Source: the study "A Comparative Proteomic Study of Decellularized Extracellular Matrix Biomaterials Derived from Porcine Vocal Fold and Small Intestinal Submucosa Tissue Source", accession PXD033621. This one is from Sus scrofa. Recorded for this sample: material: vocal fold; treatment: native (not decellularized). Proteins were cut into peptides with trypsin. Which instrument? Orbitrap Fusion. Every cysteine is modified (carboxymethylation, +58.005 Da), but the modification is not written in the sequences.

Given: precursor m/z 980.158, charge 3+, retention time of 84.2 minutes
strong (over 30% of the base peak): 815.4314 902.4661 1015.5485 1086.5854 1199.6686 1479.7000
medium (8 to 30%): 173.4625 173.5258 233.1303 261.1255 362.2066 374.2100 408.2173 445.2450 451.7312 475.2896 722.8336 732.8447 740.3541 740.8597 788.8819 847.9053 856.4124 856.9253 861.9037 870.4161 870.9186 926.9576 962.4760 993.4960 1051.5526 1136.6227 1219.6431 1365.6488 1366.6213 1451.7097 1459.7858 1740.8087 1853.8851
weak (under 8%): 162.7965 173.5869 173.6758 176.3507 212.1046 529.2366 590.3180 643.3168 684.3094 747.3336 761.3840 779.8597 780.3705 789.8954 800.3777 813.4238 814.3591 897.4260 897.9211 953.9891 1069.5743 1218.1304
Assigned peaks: y3 +NTK at 362.2066, y4 +I at 475.2896, y5 +D at 590.3180, y7 +PQ at 815.4314, y7(2+) at 408.2173, y8 +S at 902.4661, y8(2+) at 451.7312, y9 +L at 1015.5485, y10 +A at 1086.5854, y11 +I at 1199.6686, y13 +PY at 1459.7858, y19(2+) at 1051.5526, y21(2+) +GL at 1136.6227, y22(2+) +Y at 1218.1304, b8 at 993.4960, b12 at 1365.6488, b13 +N at 1479.7000, b13(2+) at 740.3541, b14(2+) +P at 788.8819, b15(2+) +Y at 870.4161, b16(2+) +I at 926.9576, b17(2+) +A at 962.4760, y10-NH3 at 1069.5743, b14-NH3(2+) at 780.3705, b15-NH3(2+) at 861.9037, a13 at 1451.7097, int NP at 212.1046, int PY-CO at 233.1303, int PY at 261.1255, int PYI at 374.2100, int PYIA at 445.2450, b13(2+) isotope at 740.8597, b15(2+) isotope at 870.9186
Potential peptides:
1. ICQTYGLRPSSTNPYIALSPQDINTK: 99%
Modifications: only the fixed ones
Chemical formula: C128H204N34O43S
Bonds covered: 15 of 25
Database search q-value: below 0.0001